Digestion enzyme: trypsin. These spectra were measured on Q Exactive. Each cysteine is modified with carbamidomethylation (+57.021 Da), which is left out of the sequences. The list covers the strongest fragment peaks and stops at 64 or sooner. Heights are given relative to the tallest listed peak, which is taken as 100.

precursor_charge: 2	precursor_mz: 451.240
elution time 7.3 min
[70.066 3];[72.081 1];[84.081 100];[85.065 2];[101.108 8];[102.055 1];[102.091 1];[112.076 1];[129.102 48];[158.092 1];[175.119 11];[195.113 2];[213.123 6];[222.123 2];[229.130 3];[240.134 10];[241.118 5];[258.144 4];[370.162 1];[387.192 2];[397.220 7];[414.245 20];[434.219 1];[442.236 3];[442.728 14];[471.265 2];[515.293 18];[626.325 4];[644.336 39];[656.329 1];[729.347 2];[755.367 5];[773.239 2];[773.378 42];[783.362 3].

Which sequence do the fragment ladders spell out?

The precursor has m/z 451.240 and charge 2+, which gives a neutral mass of 900.465 Da.

y fragments, read from the C-terminus, starting with one water and one proton (19.018):
y1 175.119: +156.101 = R
y? 414.245: +239.126 = residues left unassigned
y? 515.293: +101.048 = T
y? 644.336: +129.043 = E
y? 773.378: +129.042 = E
The whole peptide (MH+) lies 128.09 above the last y ion, matching K

b series, read from the N-terminus, beginning at a proton (1.007):
b2 258.144: +257.137 = a gap that may be E + K, or R + T (this step gives no order)
b? 656.329: +398.185 = residues left unassigned
Delta (MH+ - H2O - last b): 227.13 = a gap that may be A + R, or L/I + N, or Q + V (this step gives no order)

Given the precursor mass, the b ion at 656.329 and the y ion at 414.245 break bonds that are 168.09 apart: a gap that may be A + P (this step gives no order)
Given the precursor mass, the b ion at 656.329 and the y ion at 175.119 break bonds that are 71.03 apart: A

What the steps support is KEET[168.09]AR; they leave the rest open.

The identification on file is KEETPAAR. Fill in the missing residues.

168.09 Da is PA, whose residues add up to 168.090.
The whole peptide comes to 900.466 Da, against 900.465 measured.

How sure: 99%
Labelled peaks:
- y1, 175.119
- y4, 414.245
- y5, 515.293
- y6, 644.336
- y7, 773.378
- b2, 258.144
- b6, 656.329
- y1-NH3, 158.092
- y2-NH3, 229.130
- y4-NH3, 397.220
- y6-H2O, 626.325
- y7-H2O, 755.367
- b2-H2O, 240.134
- b2-NH3, 241.118
- b3-NH3, 370.162
- a1, 101.108
- prec-H2O++, 442.236
- prec-NH3++, 442.728
- P immonium, 70.066
- K-NH3 immonium, 84.081
- E immonium, 102.055